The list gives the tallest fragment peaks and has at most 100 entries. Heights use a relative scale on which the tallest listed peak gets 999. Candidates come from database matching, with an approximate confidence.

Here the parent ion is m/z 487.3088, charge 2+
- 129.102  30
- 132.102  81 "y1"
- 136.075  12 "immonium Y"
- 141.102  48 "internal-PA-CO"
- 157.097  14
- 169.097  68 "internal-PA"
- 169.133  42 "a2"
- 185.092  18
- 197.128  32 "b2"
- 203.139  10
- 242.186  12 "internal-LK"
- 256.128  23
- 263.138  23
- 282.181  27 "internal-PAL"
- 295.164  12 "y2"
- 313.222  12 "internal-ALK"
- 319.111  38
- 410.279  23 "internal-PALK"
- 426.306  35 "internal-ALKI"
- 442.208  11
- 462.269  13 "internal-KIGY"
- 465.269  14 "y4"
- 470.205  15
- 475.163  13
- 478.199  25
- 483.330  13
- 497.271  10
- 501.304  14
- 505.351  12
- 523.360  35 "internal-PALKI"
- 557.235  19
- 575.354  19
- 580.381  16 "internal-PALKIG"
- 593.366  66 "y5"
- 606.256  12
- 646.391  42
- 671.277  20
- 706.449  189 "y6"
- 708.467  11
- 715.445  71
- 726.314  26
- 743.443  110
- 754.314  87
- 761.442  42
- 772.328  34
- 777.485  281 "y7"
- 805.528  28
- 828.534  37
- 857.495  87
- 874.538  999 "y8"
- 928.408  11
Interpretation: VPALKIGYL
Match confidence: confident, 99%
Mods: none | Formula: C48H80N10O11 | Monoisotopic mass: 972.6008 Da | Error: +2.3 ppm | Explained intensity: 69% | Bond coverage: 7 of 8 | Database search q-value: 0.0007 | Measured neutral mass: 972.603 Da | Order not fixed by the main ion series: I6-G7
Probably mixed in: SPWADNTAL (2+), giving 185.092: b2 | 203.139: y2 | 442.208: b4 | 557.235: b5 | 671.277: b6 | 772.328: b7

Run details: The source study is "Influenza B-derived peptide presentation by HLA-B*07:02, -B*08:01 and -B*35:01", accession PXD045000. The sample was sourced from Homo sapiens. Sample conditions: strain: C1R.B*07:02; material: B-lymphoblastoid cells; genotype: transfected with HLA-B*07:02; treatment: uninfected; extract: HLA class I peptides immunopurified with W6/32 antibody; fraction: pool 7. Proteolytic digestion was not part of the sample preparation. The measurements were made on Q Exactive.